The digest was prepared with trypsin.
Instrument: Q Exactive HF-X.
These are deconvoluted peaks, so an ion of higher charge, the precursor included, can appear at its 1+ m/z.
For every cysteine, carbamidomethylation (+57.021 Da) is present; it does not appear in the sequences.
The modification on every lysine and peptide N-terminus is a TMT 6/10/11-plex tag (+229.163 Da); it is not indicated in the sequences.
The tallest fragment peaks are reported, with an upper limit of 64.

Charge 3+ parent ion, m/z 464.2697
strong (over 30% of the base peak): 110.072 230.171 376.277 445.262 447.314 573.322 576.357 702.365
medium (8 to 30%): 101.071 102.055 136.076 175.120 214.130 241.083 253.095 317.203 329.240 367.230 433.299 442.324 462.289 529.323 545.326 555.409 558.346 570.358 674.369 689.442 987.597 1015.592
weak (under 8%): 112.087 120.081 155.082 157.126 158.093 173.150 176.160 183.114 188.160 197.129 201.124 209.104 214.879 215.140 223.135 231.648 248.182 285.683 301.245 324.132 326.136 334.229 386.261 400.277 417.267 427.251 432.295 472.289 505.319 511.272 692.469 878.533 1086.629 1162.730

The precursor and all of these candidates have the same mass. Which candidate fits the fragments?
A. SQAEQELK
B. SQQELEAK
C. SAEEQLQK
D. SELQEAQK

Answer: B
b and y ion matches: 3 for A, 8 for B, 2 for C and 2 for D.

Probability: 0.99
Annotated peaks: 101.071 is imm(Q), 102.055 is imm(E), 230.171 is intact tag, 317.203 is b1, 376.277 is y1, 417.267 is a2, 427.251 is b2-H2O, 445.262 is b2, 447.314 is y2, 545.326 is a3, 558.346 is y3-H2O, 573.322 is b3, 576.357 is y3, 674.369 is a4, 689.442 is y4, 702.365 is b4